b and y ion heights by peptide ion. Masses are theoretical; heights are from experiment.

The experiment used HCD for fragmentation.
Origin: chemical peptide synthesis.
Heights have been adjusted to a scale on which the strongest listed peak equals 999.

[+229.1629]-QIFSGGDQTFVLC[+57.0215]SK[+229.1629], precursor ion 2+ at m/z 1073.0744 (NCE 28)
```
358.229:999 (b1+)
376.276:450 (y1+)
463.308:470 (y2+)
471.313:999 (b2+)
618.381:609 (b3+)
623.338:779 (y3+)
705.413:400 (b4+)
736.422:739 (y4+)
762.435:130 (b5+)
819.456:110 (b6+)
835.491:380 (y5+)
934.483:879 (b7+)
982.559:270 (y6+)
1062.542:160 (b8+)
1083.607:110 (y7+)
1163.589:150 (b9+)
1211.666:450 (y8+)
1310.658:120 (b10+)
1409.726:180 (b11+)
1440.735:150 (y11+)
1522.810:100 (b12+)
1527.767:120 (y12+)
1674.836:80 (y13+)
1787.920:60 (y14+)
```

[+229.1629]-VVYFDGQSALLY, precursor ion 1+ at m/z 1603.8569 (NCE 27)
```
329.239:60 (b1+)
428.307:120 (b2+)
591.370:120 (b3+)
738.439:140 (b4+)
853.466:659 (b5+)
910.487:80 (b6+)
1013.494:10 (y9+)
1038.546:330 (b7+)
1125.578:280 (b8+)
1176.557:20 (y10+)
1196.615:490 (b9+)
1275.626:20 (y11+)
1309.699:909 (b10+)
1422.783:999 (b11+)
```

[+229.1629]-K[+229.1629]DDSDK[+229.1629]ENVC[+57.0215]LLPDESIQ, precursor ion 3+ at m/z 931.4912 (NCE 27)
```
147.076:569 (y1+)
260.160:180 (y2+)
347.193:30 (y3+)
351.731:60 (b2++)
409.245:140 (b3++)
476.235:20 (y4+)
510.274:100 (b5++)
587.428:10 (b1+)
688.315:609 (y6+)
688.903:20 (b6++)
753.424:60 (b7++)
801.399:100 (y7+)
810.446:70 (b8++)
859.980:140 (b9++)
914.483:20 (y8+)
939.995:130 (b10++)
996.537:370 (b11++)
1019.541:50 (b5+)
1053.079:999 (b12++)
1074.514:10 (y9+)
1159.119:60 (b14++)
1267.157:100 (b16++)
1323.699:50 (b17++)
```

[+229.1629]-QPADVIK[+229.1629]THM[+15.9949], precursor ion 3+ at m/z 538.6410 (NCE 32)
```
166.053:330 (y1+)
303.112:130 (y2+)
358.229:330 (b1+)
381.212:50 (y4++)
404.160:130 (y3+)
437.755:40 (y5++)
487.289:160 (y6++)
526.319:60 (b3+)
605.882:999 (b7++)
628.847:130 (y9++)
641.346:709 (b4+)
656.405:889 (b8++)
724.935:190 (b9++)
740.414:330 (b5+)
761.418:110 (y4+)
```

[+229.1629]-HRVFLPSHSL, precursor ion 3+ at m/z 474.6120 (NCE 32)
```
110.071:659 (Imm-H)
132.102:90 (y1+)
219.134:230 (y2+)
262.169:30 (b2++)
270.642:10 (y5++)
356.193:40 (y3+)
385.237:40 (b4++)
441.779:160 (b5++)
490.306:100 (b6++)
533.822:999 (b7++)
540.278:30 (y5+)
602.351:150 (b8++)
645.867:30 (b9++)
882.551:30 (b5+)
1066.636:40 (b7+)
```

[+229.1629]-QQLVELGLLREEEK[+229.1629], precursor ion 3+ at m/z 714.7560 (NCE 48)
```
253.163:130 (y2++)
358.229:759 (b1+)
376.276:629 (y1+)
382.205:40 (y4++)
486.287:999 (b2+)
505.318:220 (y2+)
599.371:669 (b3+)
601.851:30 (y8++)
634.361:150 (y3+)
658.393:50 (y9++)
698.440:330 (b4+)
763.404:170 (y4+)
827.482:440 (b5+)
893.020:60 (y13++)
940.567:100 (b6+)
997.588:160 (b7+)
1543.889:40 (y11+)
```

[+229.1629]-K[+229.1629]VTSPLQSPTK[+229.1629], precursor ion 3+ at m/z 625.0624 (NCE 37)
```
287.692:230 (y3++)
294.218:80 (b1++)
331.208:50 (y4++)
343.752:110 (b2++)
376.276:410 (y1+)
394.276:240 (b3++)
437.792:649 (b4++)
477.323:270 (y2+)
486.318:60 (b5++)
500.305:40 (y7++)
542.860:529 (b6++)
574.376:999 (y3+)
587.428:120 (b1+)
606.889:659 (b7++)
650.405:220 (b8++)
661.408:719 (y4+)
686.497:70 (b2+)
787.544:70 (b3+)
789.467:270 (y5+)
874.576:210 (b4+)
902.551:70 (y6+)
999.604:120 (y7+)
1084.713:150 (b6+)
1086.636:70 (y8+)
1212.772:70 (b7+)
1299.804:50 (b8+)
```

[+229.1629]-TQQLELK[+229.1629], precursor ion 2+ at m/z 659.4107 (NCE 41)
```
331.218:340 (b1+)
376.276:999 (y1+)
459.276:290 (b2+)
489.360:460 (y2+)
587.335:430 (b3+)
618.402:240 (y3+)
700.419:240 (b4+)
731.486:160 (y4+)
829.462:420 (b5+)
859.545:80 (y5+)
942.546:130 (b6+)
987.604:80 (y6+)
```

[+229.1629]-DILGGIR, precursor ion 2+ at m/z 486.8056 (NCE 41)
```
175.119:999 (y1+)
288.203:60 (y2+)
345.197:569 (b1+)
402.246:110 (y4+)
458.281:480 (b2+)
515.330:140 (y5+)
571.365:170 (b3+)
628.414:839 (y6+)
685.408:739 (b5+)
798.492:100 (b6+)
```